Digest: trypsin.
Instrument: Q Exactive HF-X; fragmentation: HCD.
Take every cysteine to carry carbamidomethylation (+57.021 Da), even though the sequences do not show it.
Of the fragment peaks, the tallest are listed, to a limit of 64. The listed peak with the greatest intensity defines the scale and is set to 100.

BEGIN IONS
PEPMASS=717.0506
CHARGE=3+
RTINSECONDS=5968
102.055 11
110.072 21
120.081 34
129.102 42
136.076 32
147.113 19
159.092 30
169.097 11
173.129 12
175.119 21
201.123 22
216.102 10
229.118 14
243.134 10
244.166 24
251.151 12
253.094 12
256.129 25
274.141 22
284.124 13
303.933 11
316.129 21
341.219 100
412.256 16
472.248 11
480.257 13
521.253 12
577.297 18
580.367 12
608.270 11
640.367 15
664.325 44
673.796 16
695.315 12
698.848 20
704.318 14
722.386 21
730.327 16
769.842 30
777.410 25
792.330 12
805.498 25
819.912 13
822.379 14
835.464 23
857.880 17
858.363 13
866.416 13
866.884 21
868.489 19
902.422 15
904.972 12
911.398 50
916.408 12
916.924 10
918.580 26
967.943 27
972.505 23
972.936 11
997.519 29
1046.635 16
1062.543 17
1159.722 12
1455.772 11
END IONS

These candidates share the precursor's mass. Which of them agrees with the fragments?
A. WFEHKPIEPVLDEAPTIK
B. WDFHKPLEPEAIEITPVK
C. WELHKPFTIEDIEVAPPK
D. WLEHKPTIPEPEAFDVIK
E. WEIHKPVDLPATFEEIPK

Answer: C
Count of matched b and y ions: 1 for A, 1 for B, 11 for C, 2 for D and 4 for E.

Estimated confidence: 0.99
Ion assignments:
  102.06 imm(E)
  110.07 imm(H)
  120.08 imm(F)
  129.10 y1-H2O
  147.11 y1
  159.09 imm(W)
  244.17 y2
  316.13 b2
  341.22 y3
  412.26 y4
  640.37 y6
  698.85 b11^2
  819.91 b13^2
  904.97 b15^2
  997.52 y9
  1455.77 y13